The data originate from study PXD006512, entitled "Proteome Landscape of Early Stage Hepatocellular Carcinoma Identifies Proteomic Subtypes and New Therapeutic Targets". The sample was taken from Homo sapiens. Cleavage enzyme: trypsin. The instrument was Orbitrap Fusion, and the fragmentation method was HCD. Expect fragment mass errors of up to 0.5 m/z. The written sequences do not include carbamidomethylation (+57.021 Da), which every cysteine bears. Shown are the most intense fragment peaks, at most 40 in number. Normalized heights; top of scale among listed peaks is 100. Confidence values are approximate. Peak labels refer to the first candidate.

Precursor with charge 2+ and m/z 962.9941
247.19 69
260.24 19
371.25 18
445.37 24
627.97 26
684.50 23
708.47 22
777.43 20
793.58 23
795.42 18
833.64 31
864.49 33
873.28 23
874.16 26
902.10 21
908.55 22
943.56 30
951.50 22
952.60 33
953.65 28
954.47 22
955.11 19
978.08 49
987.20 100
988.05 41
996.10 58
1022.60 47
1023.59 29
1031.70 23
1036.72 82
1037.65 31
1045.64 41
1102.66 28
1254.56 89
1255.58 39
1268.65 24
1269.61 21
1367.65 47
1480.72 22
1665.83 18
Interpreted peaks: {"y2": 260.24, "b3": 371.25, "y4": 445.37, "b11 2+": 627.97, "b12 2+": 684.50, "b15 2+": 833.64, "b7": 864.49, "b8": 951.50, "b11": 1254.56, "b11 isotope": 1255.58, "b12": 1367.65, "b13": 1480.72, "b15": 1665.83}
Shortlist:
  RVDFNTMSSTDLLNALK, probability 0.90
PTMs: none; Formula: C82H137N23O28S; Theoretical neutral mass: 1923.9724 Da; Precursor error: +0.6 ppm; Matched intensity: 30%; Backbone bonds with an ion: 7 of 16; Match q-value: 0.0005; Measured neutral mass: 1923.974 Da; Residues the ladder does not order: R1-D3, F4-M7, S9-D11, N14-A15, L16-K17